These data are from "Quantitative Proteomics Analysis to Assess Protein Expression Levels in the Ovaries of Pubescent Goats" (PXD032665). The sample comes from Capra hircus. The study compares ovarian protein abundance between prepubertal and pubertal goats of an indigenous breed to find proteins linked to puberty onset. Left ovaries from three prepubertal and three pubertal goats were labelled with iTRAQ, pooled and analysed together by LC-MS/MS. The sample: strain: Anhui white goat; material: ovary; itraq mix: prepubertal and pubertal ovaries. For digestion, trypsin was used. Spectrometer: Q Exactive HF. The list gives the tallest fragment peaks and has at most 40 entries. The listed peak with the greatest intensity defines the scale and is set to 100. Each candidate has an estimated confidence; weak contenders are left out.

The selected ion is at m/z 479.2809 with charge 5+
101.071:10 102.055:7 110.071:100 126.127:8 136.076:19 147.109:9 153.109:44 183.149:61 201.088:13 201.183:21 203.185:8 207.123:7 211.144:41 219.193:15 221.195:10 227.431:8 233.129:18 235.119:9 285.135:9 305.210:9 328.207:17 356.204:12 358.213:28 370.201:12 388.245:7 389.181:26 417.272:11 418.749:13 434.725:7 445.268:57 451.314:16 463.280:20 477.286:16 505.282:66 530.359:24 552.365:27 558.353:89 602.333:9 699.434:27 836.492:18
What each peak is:
* 451.314 = y1 +K[iTRAQ8plex]
* 552.365 = y2 +T
* 699.434 = y3 +F
* 836.492 = y4 +H
* 418.749 = y4^2+
* 388.245 = b1 +[iTRAQ8plex]-T[Dehydrated]
* 445.268 = b2 +G
* 558.353 = b3 +I
* 417.272 = a2
* 530.359 = a3
* 183.149 = internal-IP-CO
* 211.144 = internal-IP
* 285.135 = internal-HF
* 389.181 = internal-PYQ
* 101.071 = immonium Q
* 110.071 = immonium H
* 136.076 = immonium Y
* 305.210 = cleaved tag
Top hit: [iTRAQ8plex]-T[Dehydrated]GIPIVTSPYQIHFTK[iTRAQ8plex] (prob. 0.40)
Precursor neutral mass: 2391.368 Da